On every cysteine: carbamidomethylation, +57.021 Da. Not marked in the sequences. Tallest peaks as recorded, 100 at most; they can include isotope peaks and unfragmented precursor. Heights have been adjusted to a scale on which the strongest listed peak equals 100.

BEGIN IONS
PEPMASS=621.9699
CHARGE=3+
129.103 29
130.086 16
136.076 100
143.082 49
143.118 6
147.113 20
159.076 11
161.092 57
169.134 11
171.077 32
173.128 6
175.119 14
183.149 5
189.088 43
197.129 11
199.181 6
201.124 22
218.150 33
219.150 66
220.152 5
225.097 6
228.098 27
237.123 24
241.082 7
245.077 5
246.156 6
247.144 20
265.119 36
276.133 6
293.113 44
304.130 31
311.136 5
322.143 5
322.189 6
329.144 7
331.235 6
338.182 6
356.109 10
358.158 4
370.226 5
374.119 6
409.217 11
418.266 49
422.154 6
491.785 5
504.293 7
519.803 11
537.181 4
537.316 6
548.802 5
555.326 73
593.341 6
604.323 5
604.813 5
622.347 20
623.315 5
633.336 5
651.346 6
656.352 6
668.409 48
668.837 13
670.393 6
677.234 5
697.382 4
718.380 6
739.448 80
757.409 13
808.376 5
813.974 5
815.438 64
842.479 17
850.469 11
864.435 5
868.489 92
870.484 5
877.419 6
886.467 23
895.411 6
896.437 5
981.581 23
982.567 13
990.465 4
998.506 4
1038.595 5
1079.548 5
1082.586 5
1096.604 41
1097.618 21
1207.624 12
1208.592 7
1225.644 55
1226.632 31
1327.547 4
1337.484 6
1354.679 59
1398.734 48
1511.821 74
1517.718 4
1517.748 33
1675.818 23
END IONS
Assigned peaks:
129.103 y1-H2O
130.086 y1-NH3
136.076 imm Y
147.113 y1
159.076 internal TG
161.092 a2
171.077 b2-H2O
189.088 b2
201.124 y2-NH3
218.150 y2
225.097 internal HS
228.098 b3-H2O
237.123 internal TY-CO
245.077 internal ED
265.119 internal TY
293.113 internal YE
304.130 internal GTY-H2O
322.143 internal GTY
322.189 internal ALH
329.144 b4-H2O
331.235 y3
338.182 internal LHS
356.109 internal EED-H2O
358.158 internal EDL
370.226 y7^2
374.119 internal EED
409.217 internal ALHS
418.266 y4
422.154 internal YEE
537.181 internal YEED
537.316 y5-H2O
548.802 y10^2
555.326 y5
604.323 y11-H2O^2
604.813 y11-NH3^2
668.409 y6
668.837 y12-H2O^2
739.448 y7
868.489 y8
981.581 y9
1096.604 y10
1207.624 y11-H2O
1225.644 y11
1354.679 y12
1517.748 y13
1675.818 y15
Matches:
1) STGTYEEDLEALHSIAK, probability 99%
Mods: none; Calculated monoisotopic mass: 1862.8898 Da; Error: -1.0 ppm; Explained intensity: 63%; Cleavages seen: 14 of 16; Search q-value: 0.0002; From protein: FAD/NAD(P)-binding domain-containing protein (BJF96_g2367, A0A2J8D348); Residues: 129-145; Taxon: Verticillium dahliae; Precursor neutral mass: 1862.888 Da

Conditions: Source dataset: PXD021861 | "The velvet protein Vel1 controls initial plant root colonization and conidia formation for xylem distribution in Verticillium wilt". Sample species: Verticillium dahliae JR2. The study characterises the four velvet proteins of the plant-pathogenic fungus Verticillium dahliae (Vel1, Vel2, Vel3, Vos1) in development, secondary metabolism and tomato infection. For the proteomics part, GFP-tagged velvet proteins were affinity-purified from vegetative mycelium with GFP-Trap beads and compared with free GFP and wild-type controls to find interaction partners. Recorded for this sample: strain: JR2; material: mycelium; medium: potato dextrose medium; time: 72 h growth; extract: GFP-Trap affinity pull-down. The peptides come from proteins digested with trypsin. MS instrument: Q Exactive HF. Note that fragments of known charge are reported as if singly charged.